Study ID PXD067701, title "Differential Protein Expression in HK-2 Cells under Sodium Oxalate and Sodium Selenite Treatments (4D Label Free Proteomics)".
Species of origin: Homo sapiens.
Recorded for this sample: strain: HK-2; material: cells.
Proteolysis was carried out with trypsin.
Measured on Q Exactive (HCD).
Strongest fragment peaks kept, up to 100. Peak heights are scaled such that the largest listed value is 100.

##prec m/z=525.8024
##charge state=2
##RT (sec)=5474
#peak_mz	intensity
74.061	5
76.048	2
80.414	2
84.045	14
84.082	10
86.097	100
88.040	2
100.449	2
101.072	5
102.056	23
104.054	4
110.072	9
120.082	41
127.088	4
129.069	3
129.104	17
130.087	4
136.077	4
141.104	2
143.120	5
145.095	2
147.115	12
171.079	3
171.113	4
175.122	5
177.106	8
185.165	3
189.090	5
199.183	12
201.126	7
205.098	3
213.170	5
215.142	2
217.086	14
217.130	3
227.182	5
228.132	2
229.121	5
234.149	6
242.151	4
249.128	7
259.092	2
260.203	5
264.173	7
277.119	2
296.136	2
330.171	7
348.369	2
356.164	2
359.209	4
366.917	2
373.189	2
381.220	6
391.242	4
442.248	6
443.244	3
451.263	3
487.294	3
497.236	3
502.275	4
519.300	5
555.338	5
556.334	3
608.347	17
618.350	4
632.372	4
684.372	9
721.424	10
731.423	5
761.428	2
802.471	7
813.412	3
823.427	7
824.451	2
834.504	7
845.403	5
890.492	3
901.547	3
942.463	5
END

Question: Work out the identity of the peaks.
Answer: {"74.061": "a1", "84.082": "immonium K-NH3", "86.097": "immonium L/I", "88.040": "immonium D", "120.082": "immonium F", "129.104": "y1-H2O", "130.087": "y1-NH3", "147.115": "y1", "189.090": "a2", "201.126": "DL-CO internal", "217.086": "b2", "229.121": "DL internal", "234.149": "y2", "330.171": "b3", "381.220": "y3", "608.347": "y6", "721.424": "y7"}

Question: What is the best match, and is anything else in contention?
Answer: TDLLGGLFSK (prob. 99%)

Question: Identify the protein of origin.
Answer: Mitochondrial import inner membrane translocase subunit TIM44 (TIMM44, O43615), residues 284 to 293.